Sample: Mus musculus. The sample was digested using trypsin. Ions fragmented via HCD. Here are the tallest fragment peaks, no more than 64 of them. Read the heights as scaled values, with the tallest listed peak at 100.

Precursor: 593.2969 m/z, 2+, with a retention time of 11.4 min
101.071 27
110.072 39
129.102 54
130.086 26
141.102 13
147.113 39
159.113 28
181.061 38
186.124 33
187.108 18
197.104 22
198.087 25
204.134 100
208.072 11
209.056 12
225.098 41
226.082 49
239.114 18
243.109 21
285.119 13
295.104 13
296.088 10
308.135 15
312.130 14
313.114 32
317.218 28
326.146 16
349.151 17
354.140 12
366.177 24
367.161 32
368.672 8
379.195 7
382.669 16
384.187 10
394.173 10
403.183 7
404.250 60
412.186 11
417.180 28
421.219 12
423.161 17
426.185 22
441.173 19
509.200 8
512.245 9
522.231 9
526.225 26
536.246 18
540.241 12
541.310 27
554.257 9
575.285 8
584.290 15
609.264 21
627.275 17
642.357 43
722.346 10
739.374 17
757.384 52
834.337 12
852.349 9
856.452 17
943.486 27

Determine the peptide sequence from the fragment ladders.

The precursor at m/z 593.2969 with charge 2+ has a neutral mass of 1184.579 Da.

y ladder (C-terminus first), start = water + proton (19.018):
y1 147.113: +128.095 = K
y2 204.134: +57.021 = G
y3 317.218: +113.084 = L/I
y4 404.250: +87.032 = S
y5 541.310: +137.060 = H
y6 642.357: +101.047 = T
y7 757.384: +115.027 = D
y8 856.452: +99.068 = V
y9 943.486: +87.034 = S
From the last y ion to the whole peptide (MH+): 242.10 = possibly N + Q

Combined: [242.10]SVDTHSLGK. These steps give only the mass of each gap. Each L may be isoleucine.

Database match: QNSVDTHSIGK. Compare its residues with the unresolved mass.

QN accounts for the 242.10 gap (calc. 242.102).
Its calculated mass is 1184.579 Da, and the precursor gives 1184.579.

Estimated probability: 0.99
Assigned peaks: 101.07 a1 | 110.07 imm H | 129.10 y1-H2O | 130.09 y1-NH3 | 147.11 y1 | 186.12 y2-H2O | 187.11 y2-NH3 | 204.13 y2 | 225.10 b2-H2O | 226.08 b2-NH3 | 239.11 internal TH | 243.11 b2 | 308.14 internal THS-H2O | 312.13 b3-H2O | 313.11 b3-NH3 | 317.22 y3 | 326.15 internal THS | 354.14 internal DTH | 379.20 y7^2 | 382.67 b7-H2O^2 | 403.18 internal SVDT | 404.25 y4 | 412.19 b4-NH3 | 426.19 b8-H2O^2 | 441.17 internal DTHS | 526.23 b5-H2O | 541.31 y5 | 584.29 precursor-H2O^2 | 627.28 b6-H2O | 642.36 y6 | 739.37 y7-H2O | 757.38 y7 | 852.35 b8-NH3 | 856.45 y8 | 943.49 y9